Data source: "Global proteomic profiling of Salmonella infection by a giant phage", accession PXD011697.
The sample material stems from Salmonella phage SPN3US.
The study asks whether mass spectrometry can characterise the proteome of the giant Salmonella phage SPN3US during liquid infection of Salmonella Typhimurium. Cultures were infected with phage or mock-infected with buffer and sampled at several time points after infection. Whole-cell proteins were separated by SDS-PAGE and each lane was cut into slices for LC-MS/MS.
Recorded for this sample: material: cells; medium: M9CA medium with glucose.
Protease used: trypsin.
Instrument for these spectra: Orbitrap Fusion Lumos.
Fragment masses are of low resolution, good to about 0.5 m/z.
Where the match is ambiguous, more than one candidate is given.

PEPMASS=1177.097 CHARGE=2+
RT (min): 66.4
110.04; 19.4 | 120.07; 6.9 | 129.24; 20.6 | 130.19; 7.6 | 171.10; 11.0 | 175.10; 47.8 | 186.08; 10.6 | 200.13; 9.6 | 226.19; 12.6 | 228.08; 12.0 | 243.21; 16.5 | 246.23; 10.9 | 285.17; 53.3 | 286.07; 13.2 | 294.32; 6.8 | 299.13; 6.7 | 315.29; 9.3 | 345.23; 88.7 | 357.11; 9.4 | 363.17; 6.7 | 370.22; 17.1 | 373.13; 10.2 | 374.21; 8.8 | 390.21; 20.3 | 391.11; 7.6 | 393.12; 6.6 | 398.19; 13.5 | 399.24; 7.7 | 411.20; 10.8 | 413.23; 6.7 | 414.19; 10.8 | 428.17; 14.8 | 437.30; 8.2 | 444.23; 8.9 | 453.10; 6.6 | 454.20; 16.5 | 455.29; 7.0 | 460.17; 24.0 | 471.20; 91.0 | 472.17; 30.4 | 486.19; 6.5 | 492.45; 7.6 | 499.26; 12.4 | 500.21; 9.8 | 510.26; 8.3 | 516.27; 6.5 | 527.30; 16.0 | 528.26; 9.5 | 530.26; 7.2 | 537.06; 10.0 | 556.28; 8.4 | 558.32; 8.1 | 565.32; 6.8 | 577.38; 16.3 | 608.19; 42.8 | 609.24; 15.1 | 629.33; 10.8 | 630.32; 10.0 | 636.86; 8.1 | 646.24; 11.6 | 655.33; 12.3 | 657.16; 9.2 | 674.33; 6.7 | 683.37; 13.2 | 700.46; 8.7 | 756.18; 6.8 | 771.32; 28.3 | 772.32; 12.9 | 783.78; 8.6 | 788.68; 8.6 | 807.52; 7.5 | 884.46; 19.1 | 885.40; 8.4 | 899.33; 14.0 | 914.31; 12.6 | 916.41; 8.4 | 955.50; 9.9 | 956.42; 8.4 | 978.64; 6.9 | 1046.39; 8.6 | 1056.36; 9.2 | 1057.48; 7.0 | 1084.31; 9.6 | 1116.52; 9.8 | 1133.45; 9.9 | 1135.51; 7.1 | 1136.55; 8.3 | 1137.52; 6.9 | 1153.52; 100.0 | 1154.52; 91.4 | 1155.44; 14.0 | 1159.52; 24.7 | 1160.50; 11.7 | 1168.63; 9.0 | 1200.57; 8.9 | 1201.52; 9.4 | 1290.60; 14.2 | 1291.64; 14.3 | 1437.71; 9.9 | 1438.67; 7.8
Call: VANLEFNQFHPTALYHPQAR, 0.99
Monoisotopic mass: 2352.1763 Da
Backbone bonds with an ion: 15 of 19
Precursor neutral mass: 2352.179 Da
Fragment assignments: y1 = 175.10 | y2 = 246.23 | y4 = 471.20 | y5 = 608.19 | y7 = 884.46 | y8 = 955.50 | y9 = 1056.36 | y10 = 1153.52 | y10++ = 577.38 | y11 = 1290.60 | y12 = 1437.71 | y16++ = 978.64 | b2 = 171.10 | b3 = 285.17 | b4 = 398.19 | b5 = 527.30 | b6 = 674.33 | b8 = 916.41 | b10 = 1200.57 | y2-H2O = 228.08 | y3-NH3 = 357.11 | y4-NH3 = 454.20 | y10-H2O = 1135.51 | y10-NH3 = 1136.55 | b5-NH3 = 510.26 | b8-NH3 = 899.33 | b9-NH3 = 1046.39 | a4 = 370.22 | a5 = 499.26 | a6 or y11++ = 646.24 | y6 or b7-NH3 = 771.32 | imm(H) = 110.04 | imm(F) = 120.07 | y4-NH3 isotope = 455.29 | y4 isotope = 472.17 | y5 isotope = 609.24 | y7 isotope = 885.40 | y9 isotope = 1057.48 | y10-NH3 isotope = 1137.52 | y10 isotope = 1154.52 | y11 isotope = 1291.64 | y12 isotope = 1438.67